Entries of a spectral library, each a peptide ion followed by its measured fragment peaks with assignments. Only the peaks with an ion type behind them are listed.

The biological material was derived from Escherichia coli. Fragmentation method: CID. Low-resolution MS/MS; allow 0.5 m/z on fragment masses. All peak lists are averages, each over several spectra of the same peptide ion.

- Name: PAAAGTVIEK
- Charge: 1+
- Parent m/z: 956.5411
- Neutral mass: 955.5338
#mass/charge  Intensity  Annotation
311.2  8  b4
451.3  47  b6-H2O
452.3  8  b6-H2O isotope
550.2  100  b7-H2O
551.2  17  b7-H2O isotope
568.1  30  b7
569.2  5  b7 isotope
646.3  21  y6
663.4  56  b8-H2O
681.2  29  b8
682.3  6  b8 isotope
717.4  25  y7
718.3  5  y7 isotope
788.3  21  y8
789.4  6  y8 isotope
792.3  51  b9-H2O
793.4  13  b9-H2O isotope
810.3  35  b9
811.2  10  b9 isotope
938.4  86  p-H2O
//
Est. probability: 99%

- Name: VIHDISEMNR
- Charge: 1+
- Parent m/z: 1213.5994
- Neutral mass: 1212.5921
#mass/charge  Intensity  Annotation
420.1  9  y3
578.3  11  b5
579.3  1  b5 isotope
647.3  2  b6-H2O
665.3  4  b6
732.3  9  y6-NH3
749.3  100  y6
750.4  10  y6 isotope
794.3  10  b7
864.3  10  y7
865.4  1  y7 isotope
925.3  13  b8
926.3  3  b8 isotope
1001.4  3  y8
1021.5  3  b9-H2O
1039.3  13  b9
1040.3  3  b9 isotope
1195.4  32  p-H2O
//
Est. probability: 99%

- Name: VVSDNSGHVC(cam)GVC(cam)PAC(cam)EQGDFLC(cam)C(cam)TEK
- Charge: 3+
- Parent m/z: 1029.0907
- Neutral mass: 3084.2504
#mass/charge  Intensity  Annotation
537.2  7  y4
697.2  24  y5
698.3  6  y5 isotope
770.4  7  b15++
773.9  8  y12++
810.3  11  y6
811.3  4  y6 isotope
850.2  8  b16++
858.0  91  y14++
895.3  7  b9
915.0  6  b17++
929.0  8  y15-H2O++
937.9  100  y15++
957.3  16  y7
958.3  5  y7 isotope
963.3  19  y25+++
979.0  17  b18++
1016.0  14  y17++
1064.7  4  b20++
1072.3  5  y8
1096.0  10  y18++
1129.3  24  y9
1130.3  11  y9 isotope
1138.5  8  b21++
1195.5  14  b22++
1211.3  51  b12
1212.3  25  b12 isotope
1242.5  4  y21++
1257.3  8  y10
1275.0  7  b23++
1286.1  5  y22++
1343.1  6  y23++
1371.3  34  b13
1372.3  18  b13 isotope
1386.3  8  y11
1387.4  5  y11 isotope
1400.7  4  y24++
1444.1  22  y25++
1470.2  8  b26++
1546.3  6  y12
1714.4  6  y14
1715.3  5  y14 isotope
//
Est. probability: 99%